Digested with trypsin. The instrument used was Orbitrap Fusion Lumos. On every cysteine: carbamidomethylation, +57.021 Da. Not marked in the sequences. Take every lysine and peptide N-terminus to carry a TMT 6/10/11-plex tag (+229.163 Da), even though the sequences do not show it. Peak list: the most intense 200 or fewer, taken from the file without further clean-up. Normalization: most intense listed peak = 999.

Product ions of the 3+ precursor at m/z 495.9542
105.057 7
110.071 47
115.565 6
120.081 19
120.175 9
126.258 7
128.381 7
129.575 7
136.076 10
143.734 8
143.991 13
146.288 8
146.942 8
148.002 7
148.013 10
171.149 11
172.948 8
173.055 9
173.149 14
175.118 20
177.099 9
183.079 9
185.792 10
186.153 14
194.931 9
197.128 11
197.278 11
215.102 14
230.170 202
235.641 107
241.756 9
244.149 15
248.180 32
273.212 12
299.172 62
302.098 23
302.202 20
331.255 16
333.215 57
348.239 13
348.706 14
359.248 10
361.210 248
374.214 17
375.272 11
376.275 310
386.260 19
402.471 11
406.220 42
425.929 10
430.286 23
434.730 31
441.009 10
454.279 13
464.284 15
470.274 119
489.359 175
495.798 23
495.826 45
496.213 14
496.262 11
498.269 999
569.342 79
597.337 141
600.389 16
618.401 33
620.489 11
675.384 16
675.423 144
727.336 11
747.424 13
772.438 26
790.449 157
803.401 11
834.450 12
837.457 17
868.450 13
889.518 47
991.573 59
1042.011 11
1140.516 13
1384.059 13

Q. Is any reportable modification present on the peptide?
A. None.

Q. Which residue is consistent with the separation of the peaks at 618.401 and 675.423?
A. The peaks are 57.022 apart, matching glycine (G) with residue mass 57.021.

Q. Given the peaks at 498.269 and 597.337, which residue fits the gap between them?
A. Here the gap is 99.068, a match for valine (V) with its residue mass of 99.068.

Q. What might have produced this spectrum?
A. MHVVDGEIK (prob. 99%)

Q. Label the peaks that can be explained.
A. immonium H = 110.071, int. DG = 173.055, int. VD = 215.102, tag ion = 230.170, b3++ = 299.172, int. DGE = 302.098, a1 = 333.215, b4++ = 348.706, y1-NH3 = 359.248, b1 = 361.210, y1 = 376.275, b5++ = 406.220, b6++ = 434.730, a2 = 470.274, y2 = 489.359, b2 = 498.269, a3 = 569.342, b3 = 597.337, y3-H2O = 600.389, y3 = 618.401, y4 = 675.423, y5-H2O = 772.438, y5 = 790.449, b6 = 868.450, y6 = 889.518

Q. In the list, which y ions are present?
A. y1, y2, y3, y4, y5 and y6.

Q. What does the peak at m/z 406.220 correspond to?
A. The ion observed at m/z 406.220 is b5++. It represents the first 5 residues (MHVVD), charge 2+.

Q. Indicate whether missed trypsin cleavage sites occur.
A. No, none.

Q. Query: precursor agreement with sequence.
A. Taking 495.9548 as the calculated m/z, the error equals -1.3 ppm.